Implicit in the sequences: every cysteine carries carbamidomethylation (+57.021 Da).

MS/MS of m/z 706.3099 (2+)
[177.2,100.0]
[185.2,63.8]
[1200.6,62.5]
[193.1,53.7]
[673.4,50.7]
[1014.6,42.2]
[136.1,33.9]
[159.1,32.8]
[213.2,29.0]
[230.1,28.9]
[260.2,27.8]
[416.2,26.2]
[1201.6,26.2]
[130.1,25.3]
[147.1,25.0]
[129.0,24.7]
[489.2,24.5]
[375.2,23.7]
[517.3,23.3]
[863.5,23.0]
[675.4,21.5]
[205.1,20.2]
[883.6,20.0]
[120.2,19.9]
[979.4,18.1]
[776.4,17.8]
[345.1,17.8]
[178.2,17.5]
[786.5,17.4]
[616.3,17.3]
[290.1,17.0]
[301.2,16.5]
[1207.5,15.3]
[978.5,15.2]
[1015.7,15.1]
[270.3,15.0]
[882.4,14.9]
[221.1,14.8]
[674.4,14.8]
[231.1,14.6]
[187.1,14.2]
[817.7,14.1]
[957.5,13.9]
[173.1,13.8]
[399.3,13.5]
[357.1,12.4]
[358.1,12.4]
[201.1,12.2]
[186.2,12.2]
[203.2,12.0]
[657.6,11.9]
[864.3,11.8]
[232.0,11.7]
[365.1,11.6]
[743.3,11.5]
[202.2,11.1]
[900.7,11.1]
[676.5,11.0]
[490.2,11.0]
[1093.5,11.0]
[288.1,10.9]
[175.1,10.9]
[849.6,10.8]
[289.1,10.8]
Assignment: GFNDDSTWNDLK
Chance of being right: 0.99
PTMs: none
Elemental formula: C61H86N16O23
Precursor mass error: +0.1 ppm
Matched intensity: 36%
Protein's organism: Mycolicibacterium smegmatis
Residues whose order the peaks leave open: G1-F2
Explained peaks:
129.0 y(1)-H2O
130.1 y(1)-NH3
147.1 y(1)
159.1 Imm-W
177.2 a(2)
187.1 b(2)-H2O
205.1 b(2)
260.2 y(2)
301.2 b(3)-H2O
375.2 y(3)
416.2 b(4)-H2O
489.2 y(4)
490.2 y(4) 13C
675.4 y(5)
676.5 y(5) 13C
776.4 y(6)
863.5 y(7)
864.3 y(7) 13C
978.5 y(8)
1093.5 y(9)
1207.5 y(10)

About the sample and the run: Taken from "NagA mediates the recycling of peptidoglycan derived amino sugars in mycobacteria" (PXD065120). Biological source: Mycolicibacterium smegmatis. The digestion used trypsin. MS used: Orbitrap Fusion. Fragment masses are of low resolution, good to about 0.5 m/z.